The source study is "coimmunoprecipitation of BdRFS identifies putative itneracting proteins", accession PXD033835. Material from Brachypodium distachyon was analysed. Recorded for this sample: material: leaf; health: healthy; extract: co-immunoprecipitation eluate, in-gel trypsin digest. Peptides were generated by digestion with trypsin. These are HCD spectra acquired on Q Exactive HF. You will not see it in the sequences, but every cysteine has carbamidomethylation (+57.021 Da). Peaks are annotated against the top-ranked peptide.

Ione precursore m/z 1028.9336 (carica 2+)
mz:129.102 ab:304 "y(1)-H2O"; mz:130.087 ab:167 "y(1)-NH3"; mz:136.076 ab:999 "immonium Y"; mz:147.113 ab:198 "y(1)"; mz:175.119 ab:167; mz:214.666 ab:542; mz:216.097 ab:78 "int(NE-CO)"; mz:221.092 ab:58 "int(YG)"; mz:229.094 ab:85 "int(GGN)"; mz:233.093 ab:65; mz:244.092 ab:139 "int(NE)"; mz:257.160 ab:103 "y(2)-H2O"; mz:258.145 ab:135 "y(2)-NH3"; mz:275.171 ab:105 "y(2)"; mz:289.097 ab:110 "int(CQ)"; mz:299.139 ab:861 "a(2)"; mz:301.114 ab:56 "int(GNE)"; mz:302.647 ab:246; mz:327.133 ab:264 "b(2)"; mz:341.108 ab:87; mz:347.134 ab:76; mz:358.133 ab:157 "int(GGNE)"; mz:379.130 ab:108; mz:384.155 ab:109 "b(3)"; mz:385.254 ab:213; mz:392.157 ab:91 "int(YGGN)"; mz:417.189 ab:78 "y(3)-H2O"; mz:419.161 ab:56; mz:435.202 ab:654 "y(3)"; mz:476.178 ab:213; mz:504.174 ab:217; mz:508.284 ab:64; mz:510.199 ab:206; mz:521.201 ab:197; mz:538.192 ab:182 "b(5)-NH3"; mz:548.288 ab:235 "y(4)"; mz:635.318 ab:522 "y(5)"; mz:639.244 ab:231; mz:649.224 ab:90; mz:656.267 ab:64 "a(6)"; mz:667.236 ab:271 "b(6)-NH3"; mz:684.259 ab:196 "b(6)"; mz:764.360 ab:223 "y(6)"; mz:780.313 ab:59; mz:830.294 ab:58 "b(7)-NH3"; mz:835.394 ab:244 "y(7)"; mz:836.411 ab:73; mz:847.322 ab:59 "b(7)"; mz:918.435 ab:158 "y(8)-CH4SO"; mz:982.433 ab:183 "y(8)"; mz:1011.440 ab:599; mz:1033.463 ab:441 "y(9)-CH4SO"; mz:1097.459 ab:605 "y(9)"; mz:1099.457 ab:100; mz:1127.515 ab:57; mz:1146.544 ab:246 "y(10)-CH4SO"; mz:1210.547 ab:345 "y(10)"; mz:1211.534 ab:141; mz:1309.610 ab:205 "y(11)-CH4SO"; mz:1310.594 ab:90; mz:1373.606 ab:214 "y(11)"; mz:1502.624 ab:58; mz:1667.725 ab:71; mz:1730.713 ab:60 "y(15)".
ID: YYGGNEYIDM(ox)AESLCQK (prob. 0.99)
Mods: oxidation on M10; Molecular formula: C88H129N21O32S2; Mass error: -1.3 ppm; Matched intensity: 70%; Bond coverage: 13 of 16; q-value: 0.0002; Organism: Brachypodium distachyon; Measured neutral mass: 2055.853 Da